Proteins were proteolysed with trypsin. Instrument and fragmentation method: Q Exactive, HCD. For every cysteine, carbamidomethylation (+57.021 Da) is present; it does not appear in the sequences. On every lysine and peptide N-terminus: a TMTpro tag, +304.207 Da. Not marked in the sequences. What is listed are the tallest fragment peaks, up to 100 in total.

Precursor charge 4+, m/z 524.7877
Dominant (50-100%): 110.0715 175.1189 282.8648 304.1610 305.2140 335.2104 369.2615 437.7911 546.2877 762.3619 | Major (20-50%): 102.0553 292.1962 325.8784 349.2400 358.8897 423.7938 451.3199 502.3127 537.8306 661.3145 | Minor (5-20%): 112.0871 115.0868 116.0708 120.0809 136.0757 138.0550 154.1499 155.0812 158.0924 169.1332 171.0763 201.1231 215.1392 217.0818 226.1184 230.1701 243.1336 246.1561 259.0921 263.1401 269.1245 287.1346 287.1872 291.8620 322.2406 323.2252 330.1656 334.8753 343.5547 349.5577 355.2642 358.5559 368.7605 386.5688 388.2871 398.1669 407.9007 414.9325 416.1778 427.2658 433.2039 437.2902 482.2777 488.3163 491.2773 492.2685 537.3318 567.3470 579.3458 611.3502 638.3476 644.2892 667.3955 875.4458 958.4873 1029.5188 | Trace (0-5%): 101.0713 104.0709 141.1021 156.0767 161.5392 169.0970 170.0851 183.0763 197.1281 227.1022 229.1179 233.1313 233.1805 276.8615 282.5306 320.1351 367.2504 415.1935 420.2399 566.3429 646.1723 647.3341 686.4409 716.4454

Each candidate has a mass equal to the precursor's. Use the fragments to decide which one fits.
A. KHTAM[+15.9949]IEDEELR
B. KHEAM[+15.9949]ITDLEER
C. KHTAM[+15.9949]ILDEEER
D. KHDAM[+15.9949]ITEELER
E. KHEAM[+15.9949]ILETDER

Chosen: B (KHEAM[+15.9949]ITDLEER). The counts of b and y ions that match are 9 for A, 16 for B, 9 for C, 6 for D and 13 for E.

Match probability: 99%
Marked peaks:
ion	m/z
y1+	175.1189
y2+	304.1610
y3+	433.2039
y4+	546.2877
y5+	661.3145
y6+	762.3619
y7+	875.4458
b1++	369.2615
b2++	437.7911
b2+++	292.1962
b3++	502.3127
b3+++	335.2104
b4++	537.8306
b4+++	358.8897
b5++	611.3502
b5+++	407.9007
y1-NH3+	158.0924
y2-NH3+	287.1346
y3-H2O+	415.1935
y3-NH3+	416.1778
y5-NH3+	644.2892
y8-CH4SO+	958.4873
y9-CH4SO+	1029.5188
internal IT-H2O	197.1281
internal DL-CO	201.1231
internal IT	215.1392
internal TD	217.0818
internal DL	229.1179
internal LE	243.1336
internal EE	259.0921
internal ITD	330.1656
E immonium	102.0553
H immonium	110.0715
R-NH3 immonium	112.0871
intact tag	305.2140